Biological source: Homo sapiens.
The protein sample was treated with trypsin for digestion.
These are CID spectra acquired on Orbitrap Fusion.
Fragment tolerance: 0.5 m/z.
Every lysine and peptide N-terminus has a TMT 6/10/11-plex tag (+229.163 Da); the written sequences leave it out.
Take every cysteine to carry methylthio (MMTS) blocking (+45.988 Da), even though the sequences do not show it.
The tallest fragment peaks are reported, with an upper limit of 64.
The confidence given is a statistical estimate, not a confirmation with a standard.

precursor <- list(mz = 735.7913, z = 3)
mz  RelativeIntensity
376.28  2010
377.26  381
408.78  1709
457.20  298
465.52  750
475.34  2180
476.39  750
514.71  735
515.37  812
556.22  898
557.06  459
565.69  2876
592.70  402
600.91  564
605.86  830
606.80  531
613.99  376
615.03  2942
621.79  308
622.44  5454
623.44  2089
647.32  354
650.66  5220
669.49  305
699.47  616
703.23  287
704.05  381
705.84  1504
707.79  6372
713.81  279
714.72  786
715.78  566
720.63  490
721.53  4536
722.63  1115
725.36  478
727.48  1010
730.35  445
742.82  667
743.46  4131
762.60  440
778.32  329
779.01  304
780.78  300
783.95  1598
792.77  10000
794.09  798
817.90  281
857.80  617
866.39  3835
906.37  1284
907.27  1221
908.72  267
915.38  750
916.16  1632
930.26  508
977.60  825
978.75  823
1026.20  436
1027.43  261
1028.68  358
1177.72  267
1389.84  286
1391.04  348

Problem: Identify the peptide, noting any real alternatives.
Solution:
1. NKDIVTVANAVFVK, probability 99%

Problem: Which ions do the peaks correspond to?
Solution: 792.77 = b11++, 707.79 = b9++, 622.44 = y3+, 650.66 = b8++, 721.53 = y4+, 866.39 = b12++, 615.03 = b7++, 565.69 = b6++, 475.34 = y2+, 623.44 = y3+ 13C, 376.28 = y1+, 408.78 = b3++, 783.95 = b11-NH3++ or b11-H2O++, 722.63 = y4+ 13C, 605.86 = b7-H2O++, 977.60 = y7+, 476.39 = y2+ 13C, 377.26 = y1+ 13C, 1028.68 = b5+, 1389.84 = y11+, 1177.72 = y9+

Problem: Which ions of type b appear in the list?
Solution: b3, b5, b6, b7, b8, b9, b11 and b12.